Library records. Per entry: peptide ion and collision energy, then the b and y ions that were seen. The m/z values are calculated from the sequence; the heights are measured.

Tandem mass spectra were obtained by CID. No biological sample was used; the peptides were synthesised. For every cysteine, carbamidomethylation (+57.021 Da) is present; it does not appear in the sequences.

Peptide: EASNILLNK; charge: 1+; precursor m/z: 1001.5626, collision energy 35
    374.240:463 y3
    402.162:72 b4
    487.324:999 y4
    515.246:391 b5
    600.408:290 y5
    628.330:608 b6
    714.451:203 y6
    741.414:883 b7
    801.483:420 y7
    855.457:304 b8
    872.520:362 y8

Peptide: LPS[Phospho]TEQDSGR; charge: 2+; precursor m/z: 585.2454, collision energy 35
    175.119:10 y1
    211.144:80 b2
    232.140:30 y2
    319.172:310 y3
    378.142:30 b3
    396.678:10 y7^2
    434.199:130 y4
    480.177:310 y8^2
    528.703:999 y9^2
    562.258:230 y5
    608.233:50 b5
    691.301:80 y6
    736.291:40 b6
    792.348:110 y7
    851.318:170 b7
    959.347:90 y8
    1056.399:10 y9

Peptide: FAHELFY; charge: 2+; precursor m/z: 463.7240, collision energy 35
    182.081:80 y1
    219.113:420 b2
    329.150:110 y2
    373.187:40 b6^2
    598.298:110 b5
    708.335:999 y5
    745.367:120 b6
    779.372:230 y6

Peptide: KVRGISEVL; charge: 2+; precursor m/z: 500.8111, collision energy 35
    231.170:40 y2
    321.208:20 b6^2
    384.272:20 b3
    385.730:150 b7^2
    435.264:999 b8^2
    554.377:60 b5
    641.409:10 b6
    770.452:130 b7
    773.452:20 y7
    869.520:70 b8
    872.520:40 y8

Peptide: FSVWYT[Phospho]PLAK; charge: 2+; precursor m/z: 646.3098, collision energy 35
    218.150:40 y2
    235.108:140 b2
    305.154:10 y5^2
    331.234:30 y3
    334.176:80 b3
    386.686:30 y6^2
    428.287:330 y4
    479.725:160 y7^2
    520.255:250 b4
    529.260:480 y8^2
    609.301:380 y5
    683.319:100 b5
    772.364:899 y6
    864.333:50 b6
    958.443:999 y7
    961.386:40 b7
    1057.512:240 y8
    1074.470:40 b8
    1144.544:60 y9
    1145.507:90 b9

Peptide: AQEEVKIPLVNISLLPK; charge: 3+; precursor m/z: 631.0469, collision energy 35
    200.103:106 b2
    244.166:76 y2
    329.146:61 b3
    357.250:45 y3
    392.750:61 y7^2
    442.284:61 y8^2
    448.248:45 b8^2
    458.188:45 b4
    470.334:45 y4
    504.790:106 b9^2
    547.353:439 y10^2
    554.324:151 b10^2
    557.257:454 b5
    603.895:61 y11^2
    611.346:227 b11^2
    667.888:182 b12^2
    670.450:151 y6
    685.352:30 b6
    711.404:30 b13^2
    717.476:227 y13^2
    767.946:61 b14^2
    781.998:363 y14^2
    784.493:424 y7
    798.436:182 b7
    824.488:151 b15^2
    846.519:999 y15^2
    883.561:121 y8
    895.488:15 b8
    996.645:30 y9
    1008.572:106 b9
    1093.698:76 y10
    1107.641:61 b10